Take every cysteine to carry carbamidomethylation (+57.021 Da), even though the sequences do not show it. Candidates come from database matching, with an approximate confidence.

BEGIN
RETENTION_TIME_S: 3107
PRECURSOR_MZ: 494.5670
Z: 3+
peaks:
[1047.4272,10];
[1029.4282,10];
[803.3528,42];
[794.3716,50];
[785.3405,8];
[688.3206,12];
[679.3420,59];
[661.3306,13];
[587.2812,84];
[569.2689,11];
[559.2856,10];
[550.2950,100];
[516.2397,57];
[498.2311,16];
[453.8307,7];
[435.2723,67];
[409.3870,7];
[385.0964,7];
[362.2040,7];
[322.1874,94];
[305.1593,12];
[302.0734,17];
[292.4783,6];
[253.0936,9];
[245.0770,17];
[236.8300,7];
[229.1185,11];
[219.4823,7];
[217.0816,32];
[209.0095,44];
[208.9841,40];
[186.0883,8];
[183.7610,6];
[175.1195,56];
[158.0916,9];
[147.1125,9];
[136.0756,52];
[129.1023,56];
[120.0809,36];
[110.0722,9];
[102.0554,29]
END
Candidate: ERTEATDEDIFR
Certainty: 99%
Could also be: none
Modifications: none
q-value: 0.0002
Order taken from the database: E1-E4
Fragment annotation:
- 175.1195: y1 +R
- 322.1874: y2 +F
- 435.2723: y3 +I
- 550.2950: y4 +D
- 679.3420: y5 +E
- 794.3716: y6 +D
- 516.2397: b4
- 587.2812: b5 +A
- 688.3206: b6 +T
- 803.3528: b7 +D
- 1047.4272: b9 +ED
- 158.0916: y1-NH3
- 305.1593: y2-NH3
- 661.3306: y5-H2O
- 498.2311: b4-H2O
- 569.2689: b5-H2O
- 785.3405: b7-H2O
- 1029.4282: b9-H2O
- 102.0554: a1
- 559.2856: a5
- 217.0816: internal TD
- 229.1185: internal DI
- 245.0770: internal DE
- 120.0809: immonium F

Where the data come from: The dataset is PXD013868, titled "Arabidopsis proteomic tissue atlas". Species: Arabidopsis thaliana. Sample conditions: strain: Columbia-0; genotype: wild type. Digestion of the proteins employed trypsin. Instrument: Q Exactive HF (fragmentation by HCD).